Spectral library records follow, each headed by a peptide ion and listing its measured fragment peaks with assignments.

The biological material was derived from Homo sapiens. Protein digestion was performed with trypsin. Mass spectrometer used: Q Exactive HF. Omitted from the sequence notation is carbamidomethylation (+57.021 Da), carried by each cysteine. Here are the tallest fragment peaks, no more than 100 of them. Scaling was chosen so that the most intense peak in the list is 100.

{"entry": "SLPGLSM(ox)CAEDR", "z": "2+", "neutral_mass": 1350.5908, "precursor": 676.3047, "mz": [107.725, 110.072, 120.081, 127.086, 129.102, 136.075, 147.113, 155.081, 157.097, 158.092, 159.113, 173.128, 175.119, 201.123, 210.026, 232.139, 240.169, 259.142, 268.165, 283.142, 290.145, 302.496, 304.165, 337.186, 355.196, 367.151, 368.159, 419.188, 439.231, 470.265, 478.243, 490.224, 544.243, 567.240, 576.244, 593.271, 616.303, 650.251, 651.273, 680.299, 711.387, 733.292, 797.293, 819.380, 820.323, 883.383, 884.324, 885.346, 913.379, 933.396, 949.904, 977.361, 982.449, 983.444, 990.427, 997.417, 1046.447, 1048.461, 1054.434, 1055.421, 1087.481, 1151.476, 1186.521], "rel_int": [2, 2, 31, 2, 13, 14, 2, 20, 2, 2, 2, 26, 18, 7, 2, 2, 2, 2, 9, 8, 12, 4, 8, 3, 3, 2, 2, 2, 2, 2, 3, 2, 15, 3, 100, 2, 7, 5, 2, 20, 2, 3, 6, 6, 12, 12, 21, 6, 2, 3, 2, 3, 2, 3, 7, 2, 8, 2, 14, 6, 9, 14, 2], "ann": ["", "", "", "int. PG-28", "", "", "", "int. PG", "", "y1-17", "", "a2", "y1", "b2", "", "", "", "", "int. LPG", "", "y2", "", "", "b4-18", "b4", "", "", "y3", "", "", "", "y4", "y10-64^2+", "y10-18^2+", "y10^2+", "", "", "y5", "", "", "", "y6-64", "y6", "", "y7-64", "", "y7", "", "", "", "", "", "", "", "y9-64", "y8", "", "", "y9", "", "y10-64", "y10", ""]}
Match confidence: 0.99

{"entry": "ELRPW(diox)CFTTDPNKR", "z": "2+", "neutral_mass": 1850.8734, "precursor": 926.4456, "mz": [129.102, 138.055, 168.065, 175.119, 178.053, 186.075, 215.139, 274.090, 297.132, 366.140, 371.239, 399.234, 496.288, 497.280, 513.312, 514.309, 530.873, 581.303, 629.344, 642.335, 670.361, 687.382, 696.344, 861.919, 862.435, 908.925, 909.425, 917.445, 1138.538, 1192.527, 1320.585, 1321.562, 1338.581, 1453.659, 1454.687, 1677.771, 1678.796], "rel_int": [3, 8, 2, 13, 6, 2, 2, 3, 2, 2, 2, 7, 2, 3, 8, 100, 2, 2, 2, 6, 2, 3, 2, 3, 7, 6, 7, 10, 9, 3, 15, 10, 32, 2, 2, 2, 2], "ann": ["", "", "", "y1", "", "", "a2", "", "", "", "a3", "b3", "b4", "y4-17", "", "y4", "", "", "y5", "", "", "", "b5-18", "y13^2+", "", "", "", "p-18^2+", "y9", "", "b10-18", "b10-17", "b10", "y11", "", "b13", ""]}
Match confidence: 0.90